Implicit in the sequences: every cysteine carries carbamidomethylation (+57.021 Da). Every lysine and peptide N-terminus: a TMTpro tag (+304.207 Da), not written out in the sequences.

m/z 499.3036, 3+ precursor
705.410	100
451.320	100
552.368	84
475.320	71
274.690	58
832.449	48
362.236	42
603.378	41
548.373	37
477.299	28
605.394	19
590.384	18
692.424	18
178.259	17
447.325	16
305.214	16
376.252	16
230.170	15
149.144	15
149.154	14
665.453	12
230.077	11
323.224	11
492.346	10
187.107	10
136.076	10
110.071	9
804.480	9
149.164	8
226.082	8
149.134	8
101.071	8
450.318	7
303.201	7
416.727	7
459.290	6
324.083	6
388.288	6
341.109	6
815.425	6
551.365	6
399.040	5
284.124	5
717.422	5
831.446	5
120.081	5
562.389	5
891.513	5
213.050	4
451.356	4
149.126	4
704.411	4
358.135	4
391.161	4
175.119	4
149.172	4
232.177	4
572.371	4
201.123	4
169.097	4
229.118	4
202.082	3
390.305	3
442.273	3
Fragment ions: {"y1": 451.320, "y2": 548.373, "y2^2+": 274.690, "y3": 605.394, "y3^2+": 303.201, "y4": 692.424, "b1": 376.252, "b2": 477.299, "b3": 590.384, "b4": 705.410, "b5": 804.480, "b6": 891.513, "b2-H2O": 459.290, "b3-H2O": 572.371, "a3": 562.389, "internal VS-H2O": 169.097, "internal VS": 187.107, "internal ID-CO": 201.123, "internal ID": 229.118, "cleaved tag": 305.214}
Leading candidate: ATIDVSGPK, very strong, 99%
Elemental formula: C54[13C]14H116N12[15N]4O20
Monoisotopic mass: 1494.8903 Da
Share of listed intensity explained: 45%
Bond coverage: 8 of 8
Protein's organism: Mus musculus
Neutral mass: 1494.889 Da
Order not fixed by the main ion series: none

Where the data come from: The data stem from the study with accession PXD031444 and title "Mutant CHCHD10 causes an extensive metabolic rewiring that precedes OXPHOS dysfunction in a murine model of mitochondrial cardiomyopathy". The sample under study is from Mus musculus. Sample details: material: heart. Digestion protease: trypsin. Measured on Orbitrap Fusion Lumos (HCD).